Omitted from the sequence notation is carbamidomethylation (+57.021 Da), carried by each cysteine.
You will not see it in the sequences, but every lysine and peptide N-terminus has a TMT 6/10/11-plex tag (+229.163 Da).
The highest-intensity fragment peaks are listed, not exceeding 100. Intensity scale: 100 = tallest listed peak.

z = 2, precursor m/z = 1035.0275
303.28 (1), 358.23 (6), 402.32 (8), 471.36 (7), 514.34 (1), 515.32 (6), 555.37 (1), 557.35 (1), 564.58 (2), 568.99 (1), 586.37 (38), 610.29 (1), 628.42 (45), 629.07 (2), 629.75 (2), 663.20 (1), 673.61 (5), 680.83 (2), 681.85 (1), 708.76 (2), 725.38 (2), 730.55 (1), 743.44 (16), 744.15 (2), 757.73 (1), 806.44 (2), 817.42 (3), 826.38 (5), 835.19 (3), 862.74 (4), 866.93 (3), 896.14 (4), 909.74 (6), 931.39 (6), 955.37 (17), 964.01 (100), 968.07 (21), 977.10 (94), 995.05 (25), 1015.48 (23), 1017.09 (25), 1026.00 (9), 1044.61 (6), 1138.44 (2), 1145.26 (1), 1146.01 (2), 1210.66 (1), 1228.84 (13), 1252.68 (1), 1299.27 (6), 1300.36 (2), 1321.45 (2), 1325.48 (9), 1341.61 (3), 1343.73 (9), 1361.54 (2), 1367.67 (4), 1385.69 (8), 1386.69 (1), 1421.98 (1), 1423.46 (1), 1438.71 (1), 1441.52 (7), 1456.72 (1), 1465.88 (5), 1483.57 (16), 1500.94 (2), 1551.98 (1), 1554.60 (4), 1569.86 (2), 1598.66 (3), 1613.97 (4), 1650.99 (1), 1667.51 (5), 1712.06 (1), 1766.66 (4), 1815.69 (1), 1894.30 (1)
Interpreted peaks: 358.23 -> b1, 402.32 -> y3, 471.36 -> b2, 515.32 -> y4, 586.37 -> b3, 628.42 -> y5, 725.38 -> y6-H2O, 743.44 -> y6, 817.42 -> b6, 826.38 -> y7-H3PO4, 931.39 -> b7, 1026.00 -> prec-H2O++, 1044.61 -> b8, 1138.44 -> y9, 1343.73 -> b11-H3PO4, 1385.69 -> y13-H3PO4, 1386.69 -> y13-H3PO4 iso1, 1441.52 -> b11, 1456.72 -> b12-H3PO4, 1483.57 -> y13, 1500.94 -> y14-H3PO4, 1554.60 -> b12, 1569.86 -> b13-H3PO4, 1598.66 -> y14, 1613.97 -> y15-H3PO4
Candidate sequences:
* QIDSGSNLTT(ph)DLIVQR (80%)
* QIDSGSNLT(ph)TDLIVQR (20%)
Same sequence; the site is what is uncertain.

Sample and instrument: The sample under study is from Homo sapiens. RIPA lysis, FASP trypsin/LysC digestion, TMT10-plex labelling, TiO2 and Fe-NTA phosphopeptide enrichment, basic pH RP fractionation into 18 super-fractions, nanoLC C18, Orbitrap Fusion Lumos SPS-MS3. The protein sample was treated with trypsin for digestion. Data acquired on Orbitrap Fusion Lumos. MS2 resolution: low (0.5 m/z tolerance).